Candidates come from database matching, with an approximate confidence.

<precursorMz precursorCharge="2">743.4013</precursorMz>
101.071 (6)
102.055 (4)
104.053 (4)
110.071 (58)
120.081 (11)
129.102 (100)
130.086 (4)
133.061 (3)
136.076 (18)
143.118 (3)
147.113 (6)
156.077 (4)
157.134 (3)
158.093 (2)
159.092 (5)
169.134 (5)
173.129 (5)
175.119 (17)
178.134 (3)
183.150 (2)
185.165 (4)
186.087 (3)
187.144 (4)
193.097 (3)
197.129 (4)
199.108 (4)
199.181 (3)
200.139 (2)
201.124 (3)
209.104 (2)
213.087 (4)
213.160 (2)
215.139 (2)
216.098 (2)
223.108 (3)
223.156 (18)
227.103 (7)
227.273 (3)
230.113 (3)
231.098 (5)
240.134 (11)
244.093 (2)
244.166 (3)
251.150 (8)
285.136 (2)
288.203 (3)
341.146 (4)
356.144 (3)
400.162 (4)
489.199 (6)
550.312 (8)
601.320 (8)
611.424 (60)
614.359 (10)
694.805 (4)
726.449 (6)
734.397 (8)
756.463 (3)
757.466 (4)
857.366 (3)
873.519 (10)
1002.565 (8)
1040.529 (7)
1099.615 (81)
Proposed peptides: {"EEKPEFDPILLR": "99%"}
PTMs: none
Molecular formula: C68H108N16O21
Theoretical neutral mass: 1484.7875 Da
Bond coverage: 8 of 11
Measured neutral mass: 1484.788 Da
Identified fragments:
ion	m/z
y(9)+	1099.615
y(5)+	611.424
y(1)+	175.119
immonium F	120.081
y(7)+	873.519
y(10)++	614.359
y(9)++	550.312
parent-H2O++	734.397
y(8)+	1002.565
y(6)+	726.449
internal PEFD	489.199
a(2)+	231.098
a(1)+	102.055
b(7)-H2O+	857.366
y(2)+	288.203
y(1)-NH3+	158.093

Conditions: The proteins underwent trypsin digestion. Precursor fragmentation: HCD.